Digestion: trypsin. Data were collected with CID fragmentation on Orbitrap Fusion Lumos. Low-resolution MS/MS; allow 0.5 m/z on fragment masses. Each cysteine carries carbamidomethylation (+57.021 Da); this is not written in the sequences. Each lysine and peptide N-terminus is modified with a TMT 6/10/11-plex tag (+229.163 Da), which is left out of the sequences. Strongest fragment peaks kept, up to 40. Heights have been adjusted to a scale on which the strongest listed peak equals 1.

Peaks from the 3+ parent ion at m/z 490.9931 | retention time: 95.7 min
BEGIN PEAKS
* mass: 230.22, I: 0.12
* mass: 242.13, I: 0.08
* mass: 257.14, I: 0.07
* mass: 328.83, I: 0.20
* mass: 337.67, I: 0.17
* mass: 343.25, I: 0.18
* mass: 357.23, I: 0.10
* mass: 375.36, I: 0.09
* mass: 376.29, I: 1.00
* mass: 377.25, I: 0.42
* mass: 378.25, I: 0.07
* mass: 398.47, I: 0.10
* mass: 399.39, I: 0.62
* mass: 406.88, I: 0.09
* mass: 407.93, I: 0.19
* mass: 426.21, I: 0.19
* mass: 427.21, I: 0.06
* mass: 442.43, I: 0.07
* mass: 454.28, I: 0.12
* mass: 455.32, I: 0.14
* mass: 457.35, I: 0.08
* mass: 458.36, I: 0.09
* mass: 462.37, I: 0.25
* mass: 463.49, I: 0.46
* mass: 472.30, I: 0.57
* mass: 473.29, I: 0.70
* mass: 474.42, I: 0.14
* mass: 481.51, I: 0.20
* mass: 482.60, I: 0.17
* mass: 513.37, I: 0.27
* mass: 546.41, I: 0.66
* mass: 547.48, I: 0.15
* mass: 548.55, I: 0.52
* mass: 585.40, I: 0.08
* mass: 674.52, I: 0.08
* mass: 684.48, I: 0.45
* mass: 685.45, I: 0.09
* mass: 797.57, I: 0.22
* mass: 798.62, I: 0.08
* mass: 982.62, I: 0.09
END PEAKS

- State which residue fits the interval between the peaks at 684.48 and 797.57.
  A residue mass of 113.08, that of leucine or isoleucine (L/I), matches the observed gap of 113.09.

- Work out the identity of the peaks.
  y1 at 376.29, y3 at 546.41, b5(2+) at 399.39, b8(2+) at 548.55, b6(2+) at 463.49, b4 at 684.48, b5 at 797.57, b1 at 343.25, y4(2+) at 337.67, y3 iso1 at 547.48, b6-18(2+) at 454.28, b4 iso1 at 685.45, b7 at 982.62, y4 at 674.52, b3 at 585.40, b5 iso1 at 798.62

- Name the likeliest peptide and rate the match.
  ILEVLQGLK
Estimated confidence: 99%

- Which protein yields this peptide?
  Ferric uptake regulator, FUR family (Synpcc7942_0817, Q31Q20), residues 12 to 20.

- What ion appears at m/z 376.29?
  The m/z 376.29 peak is y1, meaning the last residue (K), charge 1+.

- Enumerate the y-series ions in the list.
  y1, y3 and y4.

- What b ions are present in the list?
  b1, b3, b4, b5, b6, b7 and b8.